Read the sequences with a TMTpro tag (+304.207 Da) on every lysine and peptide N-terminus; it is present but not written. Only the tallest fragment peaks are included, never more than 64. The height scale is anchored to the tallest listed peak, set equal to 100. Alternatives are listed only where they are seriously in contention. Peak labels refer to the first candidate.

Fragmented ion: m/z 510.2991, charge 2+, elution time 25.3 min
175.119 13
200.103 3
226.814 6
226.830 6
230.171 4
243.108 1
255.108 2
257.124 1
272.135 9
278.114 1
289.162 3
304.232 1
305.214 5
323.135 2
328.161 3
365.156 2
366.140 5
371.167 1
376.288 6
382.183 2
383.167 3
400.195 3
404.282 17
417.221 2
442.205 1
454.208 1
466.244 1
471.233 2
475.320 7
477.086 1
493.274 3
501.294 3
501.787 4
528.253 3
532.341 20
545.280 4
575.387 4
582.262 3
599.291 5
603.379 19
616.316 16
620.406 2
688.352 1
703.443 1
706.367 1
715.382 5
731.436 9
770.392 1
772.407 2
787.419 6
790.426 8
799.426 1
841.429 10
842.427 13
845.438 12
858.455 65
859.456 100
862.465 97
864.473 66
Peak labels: 175.119: y1, 200.103: AGA internal, 257.124: GAQ internal, 272.135: y2-NH3, 289.162: y2, 305.214: whole tag, 328.161: AGAQ internal, 371.167: GAQN internal, 376.288: a1, 400.195: y3-NH3, 404.282: b1, 417.221: y3, 471.233: y4-NH3, 475.320: b2, 501.294: p-H2O 2+, 501.787: p-NH3 2+, 528.253: y5-NH3, 532.341: b3, 545.280: y5, 575.387: a4, 599.291: y6-NH3, 603.379: b4, 616.316: y6, 703.443: a5, 731.436: b5
Best match: VAGAQNR
Chance of being right: 99%
Competing matches: none
Modified residues: only the fixed ones | Matched intensity: 27% | Protein match: Component of the Tol biopolymer transport system (Bd2053, Q6MLF8) | Protein's organism: Bdellovibrio bacteriovorus | Precursor neutral mass: 1018.584 Da | Stretches of unproven order: none

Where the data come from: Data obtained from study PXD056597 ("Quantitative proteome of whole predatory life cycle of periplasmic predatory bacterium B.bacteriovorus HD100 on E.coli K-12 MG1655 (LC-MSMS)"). The sample was sourced from Bdellovibrio bacteriovorus HD100. Conditions of this sample: strain: HD100 and K-12 MG1655; material: cell pellet; genotype: wild type; medium: Ca/HEPES buffer. Digestion protease: trypsin. Data were collected on Orbitrap Fusion Lumos.